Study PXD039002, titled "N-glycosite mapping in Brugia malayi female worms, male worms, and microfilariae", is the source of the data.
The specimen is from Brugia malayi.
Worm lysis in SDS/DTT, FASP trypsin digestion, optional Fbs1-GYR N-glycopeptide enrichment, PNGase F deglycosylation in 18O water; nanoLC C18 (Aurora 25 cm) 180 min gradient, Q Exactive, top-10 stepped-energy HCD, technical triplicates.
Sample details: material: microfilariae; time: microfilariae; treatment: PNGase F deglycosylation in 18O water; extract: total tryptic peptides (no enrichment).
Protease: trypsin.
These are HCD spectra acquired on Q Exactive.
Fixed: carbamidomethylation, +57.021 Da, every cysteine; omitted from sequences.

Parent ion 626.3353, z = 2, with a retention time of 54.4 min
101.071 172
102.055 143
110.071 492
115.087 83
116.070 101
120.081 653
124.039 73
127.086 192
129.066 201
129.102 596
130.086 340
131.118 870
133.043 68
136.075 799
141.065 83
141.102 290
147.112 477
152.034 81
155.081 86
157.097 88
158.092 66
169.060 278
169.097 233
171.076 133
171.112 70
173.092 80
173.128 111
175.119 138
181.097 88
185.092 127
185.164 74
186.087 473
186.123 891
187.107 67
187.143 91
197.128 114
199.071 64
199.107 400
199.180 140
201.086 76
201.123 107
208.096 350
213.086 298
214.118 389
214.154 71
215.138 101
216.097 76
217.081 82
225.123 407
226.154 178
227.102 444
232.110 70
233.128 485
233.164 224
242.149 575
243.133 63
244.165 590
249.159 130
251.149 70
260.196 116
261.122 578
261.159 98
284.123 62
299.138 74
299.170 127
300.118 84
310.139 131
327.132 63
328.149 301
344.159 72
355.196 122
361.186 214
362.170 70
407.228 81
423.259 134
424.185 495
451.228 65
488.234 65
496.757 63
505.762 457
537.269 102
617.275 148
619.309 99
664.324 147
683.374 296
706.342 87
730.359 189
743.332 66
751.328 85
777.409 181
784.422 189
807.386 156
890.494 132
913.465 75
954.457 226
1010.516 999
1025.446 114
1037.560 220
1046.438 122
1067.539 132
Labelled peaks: 147.112: y1 +K | 260.196: y2 +I | 423.259: y3 +Y | 683.374: y5 +PY | 784.422: y6 +T | 913.465: y7 +E | 1010.516: y8 +P | 505.762: y8²⁺ | 242.149: b2 +LQ | 129.102: y1-H2O | 130.086: y1-NH3 | 496.757: y8-H2O²⁺ | 225.123: b2-NH3 | 214.154: a2 | 310.139: int PET-H2O | 328.149: int PET | 344.159: int TPY-H2O | 362.170: int TPY | 424.185: int PYY | 537.269: int PYYI | 751.328: int PETPYY | 101.071: Q immonium | 102.055: E immonium | 136.075: Y immonium
Possible identities: {"LQPETPYYIK": "99%"}
PTMs: none
Elemental formula: C60H90N12O17
Share of listed intensity explained: 33%
Bonds covered: 7 of 9
Stretches of unproven order: L1-Q2, P6-Y7